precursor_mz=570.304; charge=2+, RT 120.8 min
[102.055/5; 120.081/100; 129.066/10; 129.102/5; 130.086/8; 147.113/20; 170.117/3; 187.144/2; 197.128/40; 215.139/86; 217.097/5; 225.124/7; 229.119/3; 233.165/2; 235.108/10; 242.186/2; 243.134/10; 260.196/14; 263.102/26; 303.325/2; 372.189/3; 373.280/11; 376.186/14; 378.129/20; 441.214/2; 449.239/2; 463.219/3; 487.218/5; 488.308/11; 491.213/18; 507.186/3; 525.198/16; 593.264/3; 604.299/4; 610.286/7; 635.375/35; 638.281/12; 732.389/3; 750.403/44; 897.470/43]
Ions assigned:
147.113 → y1
260.196 → y2
373.280 → y3
488.308 → y4
635.375 → y5
750.403 → y6
897.470 → y7
449.239 → y7++
243.134 → b2
129.102 → y1-H2O
130.086 → y1-NH3
242.186 → y2-H2O
732.389 → y6-H2O
225.124 → b2-H2O
372.189 → b3-H2O
487.218 → b4-H2O
102.055 → a1
215.139 → a2
229.119 → DL internal
235.108 → FD-CO internal
263.102 → FD internal
376.186 → IFD internal
378.129 → DFD internal
491.213 → DFDL internal
525.198 → FDFD internal
120.081 → imm F
Proposed peptide: EIFDFDLIK
Confidence: 99%
Could also be: none close
Mods: none | Molecular formula: C55H82N10O16 | Calculated mass: 1138.5910 Da | Matched intensity: 84% | Precursor neutral mass: 1138.593 Da | Stretches of unproven order: E1-I2

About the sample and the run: Proteolysis was carried out with trypsin. Fragmented by HCD.